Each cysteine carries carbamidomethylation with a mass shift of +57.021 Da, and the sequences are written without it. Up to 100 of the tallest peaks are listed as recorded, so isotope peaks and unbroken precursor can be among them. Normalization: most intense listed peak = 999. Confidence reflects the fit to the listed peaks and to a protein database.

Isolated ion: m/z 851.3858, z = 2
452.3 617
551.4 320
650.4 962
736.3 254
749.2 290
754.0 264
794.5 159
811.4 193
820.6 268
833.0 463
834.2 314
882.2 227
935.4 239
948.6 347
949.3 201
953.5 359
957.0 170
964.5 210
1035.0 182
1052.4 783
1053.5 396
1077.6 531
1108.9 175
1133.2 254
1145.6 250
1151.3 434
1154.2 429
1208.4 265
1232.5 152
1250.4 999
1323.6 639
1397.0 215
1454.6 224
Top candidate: SCMDMEQAVVVFTGK
Confidence in the match: 0.99
Modifications: only the fixed ones
Calculated monoisotopic mass: 1700.7572 Da
Error: -0.1 ppm
Neutral mass: 1700.757 Da
Assigned peaks:
452.3	y4
551.4	y5
650.4	y6
749.2	y7
820.6	y8
948.6	y9
1077.6	y10
1208.4	y11
1323.6	y12
1454.6	y13
754.0	b6
882.2	b7
953.5	b8
1052.4	b9
1151.3	b10
1250.4	b11
736.3	b6-H2O
935.4	b8-H2O
1232.5	b11-H2O
1053.5	b9 M+1

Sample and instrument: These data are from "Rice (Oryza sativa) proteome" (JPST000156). Sampled organism(s): Oryza sativa. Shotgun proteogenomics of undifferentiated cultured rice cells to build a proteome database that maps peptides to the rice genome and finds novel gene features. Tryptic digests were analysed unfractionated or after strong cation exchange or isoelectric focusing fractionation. Sample conditions: material: undifferentiated cultured cells; extract: tryptic digest. Proteins were cut into peptides with trypsin. Spectra were acquired on LTQ Orbitrap. Fragments were measured at unit resolution, so match them within 0.5 m/z.